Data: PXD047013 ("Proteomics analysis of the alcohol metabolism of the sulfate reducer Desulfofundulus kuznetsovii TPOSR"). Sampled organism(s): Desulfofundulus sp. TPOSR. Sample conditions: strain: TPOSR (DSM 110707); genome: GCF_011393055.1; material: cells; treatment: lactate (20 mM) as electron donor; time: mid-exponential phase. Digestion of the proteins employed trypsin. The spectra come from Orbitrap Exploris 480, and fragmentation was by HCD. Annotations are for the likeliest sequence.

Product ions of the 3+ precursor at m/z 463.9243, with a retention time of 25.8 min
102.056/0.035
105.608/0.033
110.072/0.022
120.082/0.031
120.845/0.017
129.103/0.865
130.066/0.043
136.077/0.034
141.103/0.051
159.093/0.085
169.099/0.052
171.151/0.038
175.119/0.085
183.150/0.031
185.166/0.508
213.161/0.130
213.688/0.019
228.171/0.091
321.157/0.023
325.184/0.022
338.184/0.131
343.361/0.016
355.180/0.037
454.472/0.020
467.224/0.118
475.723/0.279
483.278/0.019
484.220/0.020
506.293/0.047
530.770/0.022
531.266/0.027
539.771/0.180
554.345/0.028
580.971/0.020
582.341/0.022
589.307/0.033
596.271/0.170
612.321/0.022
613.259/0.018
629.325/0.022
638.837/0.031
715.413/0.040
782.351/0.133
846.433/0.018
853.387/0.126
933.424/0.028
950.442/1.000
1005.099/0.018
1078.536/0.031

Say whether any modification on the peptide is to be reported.
No, nothing to report.

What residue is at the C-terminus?
Arginine, R.

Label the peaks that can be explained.
175.119 y1+ +R; 338.184 y2+ +Y; 467.224 y3+ +E; 596.271 y4+ +E; 782.351 y5+ +W; 853.387 y6+ +A; 950.442 y7+ +P; 475.723 y7++; 1078.536 y8+ +K; 539.771 y8++; 589.307 y9++ +V; 638.837 y10++ +V; 213.161 b2+ +LV; 321.157 y2-NH3+; 933.424 y7-NH3+; 530.770 y8-H2O++; 185.166 a2+; 141.103 internal-PA-CO; 169.099 internal-PA; 228.171 internal-VK; 355.180 internal-PAW; 484.220 internal-PAWE; 102.056 imm. E; 136.077 imm. Y; 159.093 imm. W

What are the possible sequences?
LVVKPAWEEYR (confident)

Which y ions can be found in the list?
y1, y2, y3, y4, y5, y6, y7, y8, y9 and y10.